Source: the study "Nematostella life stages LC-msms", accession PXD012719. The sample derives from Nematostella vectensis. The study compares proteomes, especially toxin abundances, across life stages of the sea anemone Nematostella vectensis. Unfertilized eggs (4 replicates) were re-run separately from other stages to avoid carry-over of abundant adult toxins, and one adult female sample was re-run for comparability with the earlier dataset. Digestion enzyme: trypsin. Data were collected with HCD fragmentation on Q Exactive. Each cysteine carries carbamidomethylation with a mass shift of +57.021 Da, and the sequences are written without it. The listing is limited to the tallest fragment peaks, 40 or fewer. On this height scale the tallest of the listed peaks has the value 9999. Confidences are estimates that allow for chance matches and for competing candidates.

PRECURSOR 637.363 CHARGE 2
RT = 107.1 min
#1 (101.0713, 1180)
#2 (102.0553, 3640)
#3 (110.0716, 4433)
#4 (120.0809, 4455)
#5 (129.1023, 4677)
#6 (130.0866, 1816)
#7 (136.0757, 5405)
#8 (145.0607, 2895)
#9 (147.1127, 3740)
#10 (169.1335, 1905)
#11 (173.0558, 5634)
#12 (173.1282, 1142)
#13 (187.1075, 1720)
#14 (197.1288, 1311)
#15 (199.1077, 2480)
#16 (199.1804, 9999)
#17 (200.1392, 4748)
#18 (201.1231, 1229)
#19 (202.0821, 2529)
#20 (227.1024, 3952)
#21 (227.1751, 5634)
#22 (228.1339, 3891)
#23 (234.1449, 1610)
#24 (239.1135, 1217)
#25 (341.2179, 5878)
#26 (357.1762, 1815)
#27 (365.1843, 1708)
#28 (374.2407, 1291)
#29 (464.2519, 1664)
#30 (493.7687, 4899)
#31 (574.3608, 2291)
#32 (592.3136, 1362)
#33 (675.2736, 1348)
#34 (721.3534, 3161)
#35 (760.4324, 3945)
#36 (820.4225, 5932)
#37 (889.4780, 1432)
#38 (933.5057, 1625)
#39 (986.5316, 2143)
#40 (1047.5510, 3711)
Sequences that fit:
1) LLNIVEQVMSK - confident
Modified residues: none; Formula: C56H100N14O17S; Calculated mass: 1272.7112 Da; Explained intensity: 47%; Backbone bonds with an ion: 9 of 10; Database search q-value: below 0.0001; Precursor neutral mass: 1272.711 Da
Peak annotations:
Q immonium	101.0713
E immonium	102.0553
y1-H2O	129.1023
y1-NH3	130.0866
y1	147.1127
a2	199.1804
b2	227.1751
y2	234.1449
b3	341.2179
int VEQ	357.1762
y3	365.1843
y4	464.2519
y5	592.3136
y6	721.3534
y7	820.4225
y8	933.5057
y9	1047.5510